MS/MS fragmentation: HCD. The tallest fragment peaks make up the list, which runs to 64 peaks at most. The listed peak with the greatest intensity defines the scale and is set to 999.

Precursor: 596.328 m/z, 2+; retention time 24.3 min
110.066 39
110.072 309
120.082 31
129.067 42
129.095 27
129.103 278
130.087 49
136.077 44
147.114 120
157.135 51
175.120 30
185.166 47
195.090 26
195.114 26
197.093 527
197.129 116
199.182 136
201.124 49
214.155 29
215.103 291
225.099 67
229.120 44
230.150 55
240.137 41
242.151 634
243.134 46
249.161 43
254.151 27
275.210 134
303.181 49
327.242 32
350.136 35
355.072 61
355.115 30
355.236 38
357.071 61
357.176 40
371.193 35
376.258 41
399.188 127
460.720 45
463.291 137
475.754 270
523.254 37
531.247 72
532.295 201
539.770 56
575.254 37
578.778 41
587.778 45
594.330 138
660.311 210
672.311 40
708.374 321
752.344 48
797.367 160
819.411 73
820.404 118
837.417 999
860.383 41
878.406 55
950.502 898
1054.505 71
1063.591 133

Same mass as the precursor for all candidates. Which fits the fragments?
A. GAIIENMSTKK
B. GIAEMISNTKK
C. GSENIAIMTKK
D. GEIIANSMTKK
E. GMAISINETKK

Best fit: A
Matched b and y ions per candidate: 14 for A, 7 for B, 3 for C, 5 for D and 3 for E.

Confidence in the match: firm
Peaks accounted for: y1 147.114, y2 275.210, y3 376.258, y4 463.291, y5 594.330, y6 708.374, y7 837.417, y8 950.502, y8²⁺ 475.754, y9 1063.591, y9²⁺ 532.295, b2 129.067, b3 242.151, b4 355.236, y1-H2O 129.103, y1-NH3 130.087, y7-H2O 819.411, a3 214.155, a4 327.242, int TK 230.150, int IE 243.134, int IEN 357.176